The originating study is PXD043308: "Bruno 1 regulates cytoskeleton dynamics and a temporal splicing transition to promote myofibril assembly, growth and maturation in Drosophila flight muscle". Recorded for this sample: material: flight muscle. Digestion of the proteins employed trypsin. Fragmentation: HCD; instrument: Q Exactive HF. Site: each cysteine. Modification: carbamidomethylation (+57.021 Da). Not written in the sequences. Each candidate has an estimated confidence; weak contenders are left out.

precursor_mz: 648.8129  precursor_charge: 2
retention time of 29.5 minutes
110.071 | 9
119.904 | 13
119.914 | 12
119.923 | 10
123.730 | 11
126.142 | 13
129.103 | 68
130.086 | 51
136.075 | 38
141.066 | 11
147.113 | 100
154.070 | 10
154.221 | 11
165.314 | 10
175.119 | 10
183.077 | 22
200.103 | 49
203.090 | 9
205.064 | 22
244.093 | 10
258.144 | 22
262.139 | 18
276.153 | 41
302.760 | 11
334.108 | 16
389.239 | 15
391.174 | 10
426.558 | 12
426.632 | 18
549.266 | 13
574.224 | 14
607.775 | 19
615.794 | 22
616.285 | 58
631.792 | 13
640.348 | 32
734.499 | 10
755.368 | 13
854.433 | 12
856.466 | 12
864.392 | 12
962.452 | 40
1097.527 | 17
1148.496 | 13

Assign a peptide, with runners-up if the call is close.
AQNEVDHLQDK - secure

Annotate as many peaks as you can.
110.071 (imm. H), 129.103 (y_1-H2O), 130.086 (y_1-NH3), 147.113 (y_1), 183.077 (b_2-NH3), 200.103 (b_2), 262.139 (y_2), 549.266 (y_9^2), 640.348 (y_5), 755.368 (y_6), 854.433 (y_7), 1097.527 (y_9)

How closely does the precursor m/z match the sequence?
The error is +0.5 ppm relative to the theoretical m/z of 648.8126.

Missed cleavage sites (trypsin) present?
Missed cleavages: none.

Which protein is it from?
Bruchpilot, isoform N (brp, A0ACD4DAP6), residues 1211 to 1221.